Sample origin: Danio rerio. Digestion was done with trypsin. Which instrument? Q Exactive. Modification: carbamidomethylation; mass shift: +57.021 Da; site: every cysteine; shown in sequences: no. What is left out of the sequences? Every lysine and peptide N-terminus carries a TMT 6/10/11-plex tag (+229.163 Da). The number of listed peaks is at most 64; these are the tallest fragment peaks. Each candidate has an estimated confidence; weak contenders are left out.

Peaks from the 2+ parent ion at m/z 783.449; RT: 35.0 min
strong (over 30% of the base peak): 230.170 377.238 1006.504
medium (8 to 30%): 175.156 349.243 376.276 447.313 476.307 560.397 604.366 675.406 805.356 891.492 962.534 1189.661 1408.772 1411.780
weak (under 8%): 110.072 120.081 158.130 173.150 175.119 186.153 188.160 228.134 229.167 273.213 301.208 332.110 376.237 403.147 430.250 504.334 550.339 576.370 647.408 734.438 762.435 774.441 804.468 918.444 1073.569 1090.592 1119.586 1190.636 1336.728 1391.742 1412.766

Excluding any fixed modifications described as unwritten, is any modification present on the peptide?
No modifications to list.

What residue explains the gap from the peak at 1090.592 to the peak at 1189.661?
A difference of 99.069 is observed; it matches valine (V), residue mass 99.068.

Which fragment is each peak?
376.28 is y1, 447.31 is y2, 560.40 is y3, 804.47 is y5, 962.53 is y7, 1090.59 is y8, 1189.66 is y9, 377.24 is b1, 476.31 is b2, 604.37 is b3, 675.41 is b4, 762.44 is b5, 1006.50 is b7, 1119.59 is b8, 1190.64 is b9, 1073.57 is y8-NH3, 349.24 is a1, 576.37 is a3, 647.41 is a4, 734.44 is a5, 774.44 is prec-H2O^2, 228.13 is internal VQ, 332.11 is internal SED, 403.15 is internal ASED, 120.08 is imm. F, 230.17 is tag ion

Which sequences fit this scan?
FVQASEDLAK 99%

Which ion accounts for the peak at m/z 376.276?
mz=376.276; ion=y1; description=the last residue (K), charge 1+